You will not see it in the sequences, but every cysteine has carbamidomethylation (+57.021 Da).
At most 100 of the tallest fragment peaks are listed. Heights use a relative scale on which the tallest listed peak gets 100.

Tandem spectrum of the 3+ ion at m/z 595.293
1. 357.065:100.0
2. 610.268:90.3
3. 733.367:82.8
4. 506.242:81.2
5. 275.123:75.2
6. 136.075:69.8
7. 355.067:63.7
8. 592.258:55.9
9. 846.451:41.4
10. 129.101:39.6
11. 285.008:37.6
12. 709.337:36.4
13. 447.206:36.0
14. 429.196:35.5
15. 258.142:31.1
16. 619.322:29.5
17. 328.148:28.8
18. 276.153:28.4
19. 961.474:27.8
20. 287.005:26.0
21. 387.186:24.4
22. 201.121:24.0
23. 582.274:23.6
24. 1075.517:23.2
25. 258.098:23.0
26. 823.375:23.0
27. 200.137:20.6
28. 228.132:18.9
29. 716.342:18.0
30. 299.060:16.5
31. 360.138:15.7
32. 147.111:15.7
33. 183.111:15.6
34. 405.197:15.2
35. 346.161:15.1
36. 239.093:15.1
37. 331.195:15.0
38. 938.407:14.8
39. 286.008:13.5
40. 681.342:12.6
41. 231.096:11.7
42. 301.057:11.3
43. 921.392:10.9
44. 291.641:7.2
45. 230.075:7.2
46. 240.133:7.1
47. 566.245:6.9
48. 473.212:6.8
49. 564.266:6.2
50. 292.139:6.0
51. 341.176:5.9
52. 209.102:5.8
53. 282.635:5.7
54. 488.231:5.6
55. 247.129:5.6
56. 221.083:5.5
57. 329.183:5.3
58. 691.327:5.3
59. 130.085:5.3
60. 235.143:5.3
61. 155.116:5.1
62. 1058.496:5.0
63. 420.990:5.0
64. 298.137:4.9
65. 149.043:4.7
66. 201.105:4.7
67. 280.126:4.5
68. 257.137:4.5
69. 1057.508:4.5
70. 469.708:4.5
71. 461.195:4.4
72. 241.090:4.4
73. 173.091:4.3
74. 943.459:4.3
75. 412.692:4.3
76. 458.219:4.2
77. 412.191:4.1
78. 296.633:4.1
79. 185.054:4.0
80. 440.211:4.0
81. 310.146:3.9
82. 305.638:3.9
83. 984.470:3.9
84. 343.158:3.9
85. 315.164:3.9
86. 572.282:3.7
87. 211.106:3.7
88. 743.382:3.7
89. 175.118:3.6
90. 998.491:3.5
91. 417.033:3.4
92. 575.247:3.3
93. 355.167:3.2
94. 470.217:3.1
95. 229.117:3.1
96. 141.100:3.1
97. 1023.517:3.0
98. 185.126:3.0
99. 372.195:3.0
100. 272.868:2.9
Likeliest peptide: HHATYVNN[+0.9840]LNITEEK
Estimated confidence: 0.99
PTMs: deamidation on N8
Bonds covered: 13 of 14
Observed mass: 1782.857 Da
Order not shown by the fragments: none
Matched peaks: y1-18 129.101 | y1-17 130.085 | Y immonium 136.075 | y1 147.111 | int. AT 173.091 | int. LN-28 200.137 | int. N[+0.9840]L-28 201.121 | int. HA 209.102 | int. LN 228.132 | int. N[+0.9840]L 229.117 | int. NN[+0.9840] 230.075 | int. TE 231.096 | a2 247.129 | y2-18 258.142 | b2 275.123 | y2 276.153 | int. HAT-18 292.139 | b5-18^2 296.633 | b5^2 305.638 | int. HAT 310.146 | b3-18 328.148 | int. NIT 329.183 | int. NN[+0.9840]L 343.158 | b3 346.161 | int. TEE 360.138 | y3-18 387.186 | y3 405.197 | b7^2 412.191 | b7^2+i 412.692 | b4-18 429.196 | b4 447.206 | int. NITE 458.219 | b8-17^2 461.195 | b8^2 469.708 | b8^2+i 470.217 | int. HATY 473.212 | y4-18 488.231 | y4 506.242 | a5 582.274 | b5-18 592.258 | b5 610.268 | y5 619.322 | a6 681.342 | b6-18 691.327 | b6 709.337 | y6-17 716.342 | y6 733.367 | b7 823.375 | y7 846.451 | b8 938.407 | y8-18 943.459 | y8 961.474 | y9-18 1057.508 | y9-17 1058.496 | y9 1075.517

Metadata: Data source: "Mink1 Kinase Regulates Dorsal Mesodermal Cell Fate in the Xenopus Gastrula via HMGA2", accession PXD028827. Sample: Xenopus tropicalis. Sample details: material: whole embryo lysate, soluble fraction; genotype: mink1 crispant; treatment: Cas9 with mink1 sgRNA injection; time: stage 10. Analysis was carried out on LTQ Orbitrap Elite.